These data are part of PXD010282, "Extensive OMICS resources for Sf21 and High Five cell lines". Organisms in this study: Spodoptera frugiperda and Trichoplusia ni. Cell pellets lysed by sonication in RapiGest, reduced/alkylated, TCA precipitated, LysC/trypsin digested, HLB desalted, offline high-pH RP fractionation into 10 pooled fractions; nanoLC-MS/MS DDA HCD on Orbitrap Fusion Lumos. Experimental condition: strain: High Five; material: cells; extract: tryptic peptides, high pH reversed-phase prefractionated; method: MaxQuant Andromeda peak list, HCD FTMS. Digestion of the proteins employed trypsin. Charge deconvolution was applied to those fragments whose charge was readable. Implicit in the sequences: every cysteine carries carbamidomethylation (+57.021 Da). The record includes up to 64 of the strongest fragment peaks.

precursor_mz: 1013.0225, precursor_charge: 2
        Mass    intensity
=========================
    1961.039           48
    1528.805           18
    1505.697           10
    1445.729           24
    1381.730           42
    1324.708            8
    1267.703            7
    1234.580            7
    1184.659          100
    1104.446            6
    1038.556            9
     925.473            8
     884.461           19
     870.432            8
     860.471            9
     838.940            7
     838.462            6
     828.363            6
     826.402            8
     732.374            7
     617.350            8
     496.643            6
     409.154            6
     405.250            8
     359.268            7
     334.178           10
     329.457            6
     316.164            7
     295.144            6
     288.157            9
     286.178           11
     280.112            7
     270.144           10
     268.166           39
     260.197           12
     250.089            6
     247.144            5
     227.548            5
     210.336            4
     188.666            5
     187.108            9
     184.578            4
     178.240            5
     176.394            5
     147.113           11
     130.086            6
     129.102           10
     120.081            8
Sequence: VSVFFGGM(ox)PVQKDEEVLK, 0.99
Mods: oxidation on M8
Formula: C92H145N21O28S
Theoretical neutral mass: 2024.0289 Da
Share of listed intensity explained: 63%
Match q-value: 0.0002
Species: Spodoptera frugiperda
Observed mass: 2024.030 Da
Residues the ladder does not order: V1-S2, G6-M8, P9-Q11
Peak identities: 1184.659 = y10 | 1381.730 = y13-CH4SO | 268.166 = b3-H2O | 1445.729 = y13 | 1528.805 = y14-CH4SO | 260.197 = y2 | 147.113 = y1 | 286.178 = b3 | 334.178 = int SVF | 129.102 = y1-H2O | 860.471 = y7 | 187.108 = b2 | 617.350 = y5 | 1324.708 = y12-CH4SO | 120.081 = immonium F | 870.432 = y15++ | 316.164 = int SVF-H2O | 359.268 = y3 | 732.374 = y6 | 295.144 = int FF | 130.086 = y1-NH3 | 409.154 = int FGGM(ox) | 247.144 = int VF